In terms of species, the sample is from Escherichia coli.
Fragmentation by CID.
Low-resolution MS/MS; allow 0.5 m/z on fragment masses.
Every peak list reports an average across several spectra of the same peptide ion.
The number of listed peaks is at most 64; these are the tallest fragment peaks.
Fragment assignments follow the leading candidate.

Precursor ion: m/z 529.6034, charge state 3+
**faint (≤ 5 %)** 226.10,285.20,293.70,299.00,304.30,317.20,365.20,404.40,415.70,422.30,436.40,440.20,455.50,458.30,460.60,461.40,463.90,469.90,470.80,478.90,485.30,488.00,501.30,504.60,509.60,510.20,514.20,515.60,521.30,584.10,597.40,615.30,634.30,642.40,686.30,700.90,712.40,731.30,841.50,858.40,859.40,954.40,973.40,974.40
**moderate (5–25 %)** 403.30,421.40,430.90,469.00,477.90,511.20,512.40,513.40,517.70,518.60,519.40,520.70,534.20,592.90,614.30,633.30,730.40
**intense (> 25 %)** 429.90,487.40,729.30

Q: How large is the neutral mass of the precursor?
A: By the relation M = (m/z − 1.00728) × 3, M is 1585.788 Da.

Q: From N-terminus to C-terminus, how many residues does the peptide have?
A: Residue count: 14.

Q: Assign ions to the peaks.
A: y3+ 403.30 | y4+ 534.20 | y5+ 633.30 | y7+ 858.40 | y7++ 429.90 | y8+ 973.40 | y8++ 487.40 | b5+ 501.30 | b6+ 614.30 | b7+ 729.30 | b7++ 365.20 | b9+ 954.40 | b9++ 477.90 | b11++ 592.90 | b12++ 642.40 | b10-H2O++ or b10-NH3++ 518.60 | y3+ isotope 404.40 | y5+ isotope 634.30 | b7+ isotope 730.40 | y7+ isotope 859.40 | y8+ isotope 974.40

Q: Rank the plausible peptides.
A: SKNNGIDPQVMVER [very high]

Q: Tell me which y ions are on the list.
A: y3, y4, y5, y7 and y8.